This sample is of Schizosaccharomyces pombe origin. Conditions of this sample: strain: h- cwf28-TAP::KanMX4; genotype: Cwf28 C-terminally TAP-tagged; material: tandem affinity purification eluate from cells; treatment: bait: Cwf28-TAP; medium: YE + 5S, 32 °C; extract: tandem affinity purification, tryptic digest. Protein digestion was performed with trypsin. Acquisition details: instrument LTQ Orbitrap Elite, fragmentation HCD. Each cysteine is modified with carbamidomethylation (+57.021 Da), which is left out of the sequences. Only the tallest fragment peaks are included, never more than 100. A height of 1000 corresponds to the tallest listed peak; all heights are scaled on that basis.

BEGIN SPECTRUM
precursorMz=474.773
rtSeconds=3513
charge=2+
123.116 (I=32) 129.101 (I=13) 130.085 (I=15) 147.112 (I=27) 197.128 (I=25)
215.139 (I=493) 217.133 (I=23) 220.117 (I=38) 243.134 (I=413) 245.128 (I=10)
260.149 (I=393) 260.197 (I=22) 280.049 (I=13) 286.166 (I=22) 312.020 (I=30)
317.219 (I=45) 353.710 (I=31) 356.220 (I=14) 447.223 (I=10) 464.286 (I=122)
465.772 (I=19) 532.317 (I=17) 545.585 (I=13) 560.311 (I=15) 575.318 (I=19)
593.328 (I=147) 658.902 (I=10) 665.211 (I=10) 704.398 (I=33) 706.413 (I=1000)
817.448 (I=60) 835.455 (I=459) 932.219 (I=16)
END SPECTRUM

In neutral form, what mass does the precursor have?
947.531 Da, the result of (m/z minus 1.00728) times 2.

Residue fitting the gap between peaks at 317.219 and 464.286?
Gap: 147.067 | Match: phenylalanine (F) | Residue mass: 147.068

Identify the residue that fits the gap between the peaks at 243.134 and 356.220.
Observed 113.086, residue mass 113.084, matched to leucine or isoleucine (L/I).

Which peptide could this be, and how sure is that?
{"LELEFGLK": "99%"}

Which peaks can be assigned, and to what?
{"706.413": "y6+", "215.139": "a2+", "835.455": "y7+", "243.134": "b2+", "593.328": "y5+", "464.286": "y4+", "817.448": "y7-H2O+", "317.219": "y3+", "353.710": "y6++", "147.112": "y1+", "260.197": "y2+", "575.318": "y5-H2O+", "465.772": "precursor-H2O++", "130.085": "y1-NH3+", "356.220": "b3+", "129.101": "y1-H2O+", "447.223": "int. LEFG"}

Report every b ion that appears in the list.
b2 and b3.